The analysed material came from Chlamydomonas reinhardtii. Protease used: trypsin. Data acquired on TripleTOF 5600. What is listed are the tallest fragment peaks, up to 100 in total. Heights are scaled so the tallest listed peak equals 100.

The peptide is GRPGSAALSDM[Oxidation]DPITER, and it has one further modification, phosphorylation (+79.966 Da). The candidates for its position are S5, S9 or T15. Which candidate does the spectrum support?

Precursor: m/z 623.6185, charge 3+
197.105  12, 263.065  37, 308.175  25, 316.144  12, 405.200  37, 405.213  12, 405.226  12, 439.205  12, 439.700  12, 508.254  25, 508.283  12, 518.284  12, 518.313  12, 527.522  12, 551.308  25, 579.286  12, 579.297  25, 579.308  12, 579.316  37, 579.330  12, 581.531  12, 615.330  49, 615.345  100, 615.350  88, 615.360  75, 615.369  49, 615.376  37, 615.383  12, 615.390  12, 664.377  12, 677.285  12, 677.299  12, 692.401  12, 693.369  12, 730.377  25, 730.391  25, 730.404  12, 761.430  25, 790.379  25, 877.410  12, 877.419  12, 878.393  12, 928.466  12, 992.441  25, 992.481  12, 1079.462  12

The site is S5, and the peptide is written GRPGS[Phospho]AALSDM[Oxidation]DPITER. Evidence: b7 at 677.285, b8 at 790.379 and y9 at 1079.462. Fits S5. Does not fit S9. Placement on S5 fits y5²⁺ at 308.175, y5 at 615.345 and y6 at 730.377; placement on T15 does not.

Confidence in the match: secure
Assigned peaks:
mz,ion
197.11,b2-NH3
308.18,y5²⁺
405.21,y3
439.21,b9²⁺
508.25,b6-H3PO4
518.28,y4
579.30,b7-H3PO4
615.35,y5
677.29,b7
692.40,b8-H3PO4
730.38,y6
790.38,b8
877.41,b9
992.44,y8
1079.46,y9